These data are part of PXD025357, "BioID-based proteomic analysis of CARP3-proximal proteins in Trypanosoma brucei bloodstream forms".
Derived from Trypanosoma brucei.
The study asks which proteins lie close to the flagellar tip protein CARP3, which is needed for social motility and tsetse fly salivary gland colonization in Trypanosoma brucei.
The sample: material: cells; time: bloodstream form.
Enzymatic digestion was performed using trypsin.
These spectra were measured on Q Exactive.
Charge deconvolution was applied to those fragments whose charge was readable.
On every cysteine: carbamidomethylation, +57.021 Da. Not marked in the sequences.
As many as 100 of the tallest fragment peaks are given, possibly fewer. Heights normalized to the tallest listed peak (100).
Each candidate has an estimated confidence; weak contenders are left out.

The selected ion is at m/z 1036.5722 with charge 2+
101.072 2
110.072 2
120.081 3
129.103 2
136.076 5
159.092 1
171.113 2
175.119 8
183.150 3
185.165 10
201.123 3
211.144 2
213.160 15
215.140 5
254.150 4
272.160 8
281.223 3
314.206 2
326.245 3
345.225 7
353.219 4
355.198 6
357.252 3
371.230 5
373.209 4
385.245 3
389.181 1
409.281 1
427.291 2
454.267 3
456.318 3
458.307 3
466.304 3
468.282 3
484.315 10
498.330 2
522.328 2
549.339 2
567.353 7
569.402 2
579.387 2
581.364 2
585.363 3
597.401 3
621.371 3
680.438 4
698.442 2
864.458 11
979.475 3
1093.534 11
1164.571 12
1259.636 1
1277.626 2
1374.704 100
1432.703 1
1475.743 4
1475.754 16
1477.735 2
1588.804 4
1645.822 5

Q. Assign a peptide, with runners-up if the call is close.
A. VILTGLTPLANDNEYIAVR
Match confidence: firm

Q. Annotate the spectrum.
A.
  175.119 y1
  345.225 y3
  458.307 y4
  621.371 y5
  864.458 y7
  979.475 y8
  1093.534 y9
  1164.571 y10
  1277.626 y11
  1374.704 y12
  1475.754 y13
  1588.804 y14
  1645.822 y15
  213.160 b2
  326.245 b3
  427.291 b4
  484.315 b5
  597.401 b6
  698.442 b7
  1259.636 y11-H2O
  409.281 b4-H2O
  466.304 b5-H2O
  579.387 b6-H2O
  680.438 b7-H2O
  185.165 a2
  456.318 a5
  569.402 a6
  171.113 int GL
  183.150 int PL-CO
  211.144 int PL
  215.140 int LT
  254.150 int LTG-H2O
  272.160 int LTG
  373.209 int TGLT
  385.245 int ILTG
  136.076 immonium Y

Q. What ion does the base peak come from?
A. The ion y12 accounts for m/z 1374.704: the last 12 residues (PLANDNEYIAVR), charge 1+.

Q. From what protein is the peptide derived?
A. adenylate cyclase (Tb08.6H23.170, Q57U54), residues 307 to 325 (shared; other genes: 1).